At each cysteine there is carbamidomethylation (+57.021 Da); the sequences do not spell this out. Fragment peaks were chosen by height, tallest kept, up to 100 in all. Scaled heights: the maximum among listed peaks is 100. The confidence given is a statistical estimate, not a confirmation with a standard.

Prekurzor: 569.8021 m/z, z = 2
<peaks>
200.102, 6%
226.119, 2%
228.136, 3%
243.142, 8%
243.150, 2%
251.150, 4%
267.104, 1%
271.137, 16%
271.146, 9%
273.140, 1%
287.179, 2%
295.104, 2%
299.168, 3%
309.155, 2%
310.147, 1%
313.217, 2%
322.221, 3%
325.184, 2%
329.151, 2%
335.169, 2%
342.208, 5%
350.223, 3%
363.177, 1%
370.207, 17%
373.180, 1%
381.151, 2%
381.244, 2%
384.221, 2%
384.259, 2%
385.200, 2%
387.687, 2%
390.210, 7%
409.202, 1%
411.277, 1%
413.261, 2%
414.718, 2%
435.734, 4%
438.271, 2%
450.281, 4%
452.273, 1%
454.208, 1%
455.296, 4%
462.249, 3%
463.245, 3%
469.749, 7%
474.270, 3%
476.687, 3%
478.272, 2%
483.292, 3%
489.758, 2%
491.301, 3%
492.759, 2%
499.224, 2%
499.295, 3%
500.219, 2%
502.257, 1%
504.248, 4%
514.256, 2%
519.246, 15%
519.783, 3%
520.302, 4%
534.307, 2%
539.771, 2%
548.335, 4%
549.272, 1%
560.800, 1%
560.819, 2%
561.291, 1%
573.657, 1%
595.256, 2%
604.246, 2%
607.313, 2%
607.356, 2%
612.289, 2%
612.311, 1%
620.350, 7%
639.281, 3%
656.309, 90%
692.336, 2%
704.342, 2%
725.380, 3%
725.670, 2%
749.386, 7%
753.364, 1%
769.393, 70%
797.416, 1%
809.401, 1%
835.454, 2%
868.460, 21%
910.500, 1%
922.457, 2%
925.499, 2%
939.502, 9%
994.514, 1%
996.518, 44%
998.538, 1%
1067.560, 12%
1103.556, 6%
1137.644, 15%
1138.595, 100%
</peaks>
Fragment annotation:
m/z 390.210: y3
m/z 519.246: y4
m/z 656.309: y5
m/z 769.393: y6
m/z 385.200: y6 2+
m/z 868.460: y7
m/z 939.502: y8
m/z 996.518: y9
m/z 1067.560: y10
m/z 200.102: b3
m/z 271.137: b4
m/z 370.207: b5
m/z 483.292: b6
m/z 620.350: b7
m/z 749.386: b8
m/z 373.180: y3-NH3
m/z 639.281: y5-NH3
m/z 489.758: y9-H2O 2+
m/z 455.296: a6
m/z 560.800: precursor-H2O 2+
m/z 561.291: precursor-NH3 2+
m/z 1138.595: precursor
m/z 228.136: internal GAV
m/z 251.150: internal IH
m/z 299.168: internal AGAV
m/z 381.151: internal HEN
Proposed sequence: AAGAVIHENTR (prob. 0.99)
PTMs: none
Mass error: +0.5 ppm
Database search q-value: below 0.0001
Precursor neutral mass: 1137.590 Da

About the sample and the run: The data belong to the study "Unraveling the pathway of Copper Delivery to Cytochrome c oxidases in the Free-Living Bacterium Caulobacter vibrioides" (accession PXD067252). The sample material stems from Caulobacter vibrioides NA1000. The sample: strain: NA1000; material: whole cells. The proteins had been digested by trypsin. Instrument used: timsTOF Pro.